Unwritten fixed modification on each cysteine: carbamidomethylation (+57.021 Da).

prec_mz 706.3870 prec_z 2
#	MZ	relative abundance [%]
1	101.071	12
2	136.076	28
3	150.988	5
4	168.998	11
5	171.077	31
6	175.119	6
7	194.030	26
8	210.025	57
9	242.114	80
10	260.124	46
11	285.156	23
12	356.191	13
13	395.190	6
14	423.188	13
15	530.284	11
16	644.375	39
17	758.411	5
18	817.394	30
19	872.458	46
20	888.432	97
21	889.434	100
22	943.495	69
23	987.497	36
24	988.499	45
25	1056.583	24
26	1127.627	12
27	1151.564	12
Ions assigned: 242.11 (internal-AST-H2O), 943.50 (y9), 260.12 (internal-AST), 872.46 (y8), 644.38 (y6), 1056.58 (y10), 285.16 (b3), 356.19 (b4), 1127.63 (y11), 101.07 (immonium Q), 175.12 (y1), 758.41 (y7)
First choice: VGQALANNPASTLR - confident
PTMs: none
Formula: C59H102N20O20
Theoretical neutral mass: 1410.7579 Da
Intensity explained: 43%
Cleavages seen: 7 of 13
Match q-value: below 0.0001
Species: Pseudomonas putida
Precursor neutral mass: 1410.759 Da

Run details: The origin of the sample is Pseudomonas putida KT2440. The sample: strain: PaW85 (KT2440 isogenic); material: whole cells; genotype: rluA deletion; medium: M9 glucose + casamino acids; time: mid-log phase. Enzyme: trypsin. MS instrument: LTQ Orbitrap XL.